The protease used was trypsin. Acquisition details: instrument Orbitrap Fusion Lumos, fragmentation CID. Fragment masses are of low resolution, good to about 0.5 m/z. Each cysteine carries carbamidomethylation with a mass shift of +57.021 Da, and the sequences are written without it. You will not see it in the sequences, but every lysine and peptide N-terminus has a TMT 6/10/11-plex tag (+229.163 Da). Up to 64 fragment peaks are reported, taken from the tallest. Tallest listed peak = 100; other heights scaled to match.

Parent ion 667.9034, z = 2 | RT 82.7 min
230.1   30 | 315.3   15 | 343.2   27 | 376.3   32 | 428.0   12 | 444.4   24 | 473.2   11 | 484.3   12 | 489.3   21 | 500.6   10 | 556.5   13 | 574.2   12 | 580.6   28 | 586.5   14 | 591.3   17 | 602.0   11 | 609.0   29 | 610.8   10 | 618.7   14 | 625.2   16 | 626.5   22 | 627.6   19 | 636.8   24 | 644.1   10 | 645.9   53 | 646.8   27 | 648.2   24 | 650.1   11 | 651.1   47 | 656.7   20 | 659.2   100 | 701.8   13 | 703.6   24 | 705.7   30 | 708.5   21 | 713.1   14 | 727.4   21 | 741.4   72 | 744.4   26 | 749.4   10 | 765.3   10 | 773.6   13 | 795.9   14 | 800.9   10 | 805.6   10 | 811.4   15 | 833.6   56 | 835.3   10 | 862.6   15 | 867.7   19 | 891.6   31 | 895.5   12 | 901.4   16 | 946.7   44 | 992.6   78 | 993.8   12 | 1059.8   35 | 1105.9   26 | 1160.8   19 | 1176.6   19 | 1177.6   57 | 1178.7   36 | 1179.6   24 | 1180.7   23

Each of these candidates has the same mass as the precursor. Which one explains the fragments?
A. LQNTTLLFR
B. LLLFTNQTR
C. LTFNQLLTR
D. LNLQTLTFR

(C)
Totals of matched b and y ions: 3 for A, 4 for B, 12 for C and 4 for D.

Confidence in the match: 99%
Matched peaks:
659.2,precursor-H2O++
992.6,y(8)
833.6,b(5)
946.7,b(6)
1059.8,b(7)
891.6,y(7)
705.7,b(4)
343.2,b(1)
744.4,y(6)
444.4,b(2)
1160.8,b(8)
591.3,b(3)
315.3,a(1)
993.8,y(8) isotope